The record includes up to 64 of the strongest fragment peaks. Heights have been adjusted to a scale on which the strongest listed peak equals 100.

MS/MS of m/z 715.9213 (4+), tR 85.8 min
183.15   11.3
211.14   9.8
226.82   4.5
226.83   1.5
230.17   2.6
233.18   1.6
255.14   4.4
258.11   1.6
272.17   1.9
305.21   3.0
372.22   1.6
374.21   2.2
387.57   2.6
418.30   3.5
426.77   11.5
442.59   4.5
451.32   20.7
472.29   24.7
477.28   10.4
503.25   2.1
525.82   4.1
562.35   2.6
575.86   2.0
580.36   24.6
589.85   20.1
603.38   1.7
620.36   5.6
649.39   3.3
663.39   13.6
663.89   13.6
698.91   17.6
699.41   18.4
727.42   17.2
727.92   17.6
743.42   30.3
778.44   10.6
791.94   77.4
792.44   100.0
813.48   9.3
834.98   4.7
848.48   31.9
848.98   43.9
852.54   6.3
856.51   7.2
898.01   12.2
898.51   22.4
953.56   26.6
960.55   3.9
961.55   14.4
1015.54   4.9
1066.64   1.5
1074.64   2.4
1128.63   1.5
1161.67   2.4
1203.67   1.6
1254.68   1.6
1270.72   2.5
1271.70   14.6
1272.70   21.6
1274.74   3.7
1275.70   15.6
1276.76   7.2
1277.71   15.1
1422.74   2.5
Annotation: 451.32 = y1 +K(tmtpro), 580.36 = y2 +E, 743.42 = y3 +Y, 372.22 = y3^2, 856.51 = y4 +L, 953.56 = y5 +P, 477.28 = y5^2, 1066.64 = y6 +L, 852.54 = b2 +(tmtpro)-K(tmtpro)D, 426.77 = b2^2, 525.82 = b4^2 +PT, 589.85 = b5^2 +Q, 663.39 = b6^2 +F, 698.91 = b7^2 +A, 727.42 = b8^2 +G, 791.94 = b9^2 +E, 848.48 = b10^2 +I, 898.01 = b11^2 +V, 562.35 = y2-H2O, 1161.67 = b5-NH3, 183.15 = int(LP-CO), 211.14 = int(LP), 258.11 = int(AGE), 374.21 = int(PLY), 503.25 = int(PLYE), 305.21 = intact tag, 663.89 = b6^2 isotope, 699.41 = b7^2 isotope, 727.92 = b8^2 isotope, 792.44 = b9^2 isotope, 848.98 = b10^2 isotope, 898.51 = b11^2 isotope
Candidate: (tmtpro)-K(tmtpro)DPTQFAGEIVLPLYEK(tmtpro)
Confidence: 50%
Could also be: (tmtpro)-K(tmtpro)DPTQFAGELVLPLYEK(tmtpro) (50%)
Mass alone cannot separate the I and L versions.
Further peaks fit a co-eluting peptide: (tmtpro)-LSDLLDLSPR, charge 2, m/z 716.92; its peaks: 272.17 = y2, 472.29 = y4, 620.36 = b3, 813.48 = y7, 961.55 = b6, 1015.54 = y9, 1074.64 = b7

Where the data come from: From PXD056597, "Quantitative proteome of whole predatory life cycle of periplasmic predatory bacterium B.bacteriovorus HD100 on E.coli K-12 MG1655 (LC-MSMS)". The sample derives from Bdellovibrio bacteriovorus HD100. The sample: strain: HD100 and K-12 MG1655; material: cell pellet; genotype: wild type; medium: Ca/HEPES buffer. The protease used was trypsin. Instrument used: Orbitrap Fusion Lumos.